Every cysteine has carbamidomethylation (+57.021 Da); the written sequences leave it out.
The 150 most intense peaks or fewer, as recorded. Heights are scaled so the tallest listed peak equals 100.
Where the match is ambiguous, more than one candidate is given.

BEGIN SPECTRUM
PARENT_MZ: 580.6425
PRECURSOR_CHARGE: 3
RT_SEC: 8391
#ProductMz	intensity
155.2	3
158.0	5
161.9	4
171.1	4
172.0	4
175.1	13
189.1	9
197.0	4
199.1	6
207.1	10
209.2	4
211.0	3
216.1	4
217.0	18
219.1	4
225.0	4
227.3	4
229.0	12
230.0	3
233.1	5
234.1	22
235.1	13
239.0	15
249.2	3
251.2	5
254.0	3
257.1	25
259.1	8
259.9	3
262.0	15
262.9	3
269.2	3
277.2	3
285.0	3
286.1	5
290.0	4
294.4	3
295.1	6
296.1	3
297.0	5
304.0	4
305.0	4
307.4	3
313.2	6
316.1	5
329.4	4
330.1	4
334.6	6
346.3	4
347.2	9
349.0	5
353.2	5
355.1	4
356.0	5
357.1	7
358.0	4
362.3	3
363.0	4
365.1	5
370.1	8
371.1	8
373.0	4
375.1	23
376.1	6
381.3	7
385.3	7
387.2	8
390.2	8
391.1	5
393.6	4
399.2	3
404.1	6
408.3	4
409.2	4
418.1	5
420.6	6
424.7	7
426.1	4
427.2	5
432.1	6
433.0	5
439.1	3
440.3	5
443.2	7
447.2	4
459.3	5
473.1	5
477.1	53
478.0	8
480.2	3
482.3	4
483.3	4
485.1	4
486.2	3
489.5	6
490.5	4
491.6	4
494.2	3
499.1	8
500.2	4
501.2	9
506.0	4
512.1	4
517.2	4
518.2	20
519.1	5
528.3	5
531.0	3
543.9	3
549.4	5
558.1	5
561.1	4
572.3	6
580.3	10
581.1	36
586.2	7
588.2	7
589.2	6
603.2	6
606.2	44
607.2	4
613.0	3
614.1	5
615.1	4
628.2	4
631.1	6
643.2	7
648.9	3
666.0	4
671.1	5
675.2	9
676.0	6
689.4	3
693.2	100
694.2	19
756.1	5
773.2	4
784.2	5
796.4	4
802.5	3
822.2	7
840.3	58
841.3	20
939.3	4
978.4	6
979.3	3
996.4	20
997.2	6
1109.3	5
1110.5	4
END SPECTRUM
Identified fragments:
mz,ion
175.1,y1 +R
390.2,y3 +NT
477.1,y4 +S
239.0,y4++
606.2,y5 +E
693.2,y6 +S
840.3,y7 +F
996.4,y9 +GV
499.1,y9++
262.0,b2 +NF
375.1,b3 +L
518.2,b4 +E[Methyl]
259.1,y2-NH3
501.2,b4-NH3
234.1,a2
347.2,y6++ or a3
376.1,b3 isotope
478.0,y4 isotope
519.1,b4 isotope
607.2,y5 isotope
694.2,y6 isotope
841.3,y7 isotope
997.2,y9 isotope
Putative IDs:
#1 NFLE[Methyl]LLGVFSESNTR - 90%
Precursor error: +9.6 ppm; Share of listed intensity explained: 42%; Cleavages seen: 10 of 14; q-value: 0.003; Protein: Putative major head protein (ORF122, F1D1E5); Location: 24-38; Order taken from the database: N1-F2, G7-V8, N13-T14

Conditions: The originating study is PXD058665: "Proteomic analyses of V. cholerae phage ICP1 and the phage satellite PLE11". The study covers Vibrio cholerae O1 biovar El Tor str. N16961 and Vibrio phage ICP1_2006_E. The sample: strain: ICP1_2006_Dha_E deltaCRISPR deltacas2-3; material: purified ICP1 virions; genotype: PLE-negative host; treatment: infection with ICP1_2006_Dha_E deltaCRISPR deltacas2-3 at MOI 2.5. Protease for the digest: trypsin. Instrument: Orbitrap Fusion Lumos (fragmentation by HCD). Fragment m/z values are accurate only to about 0.5.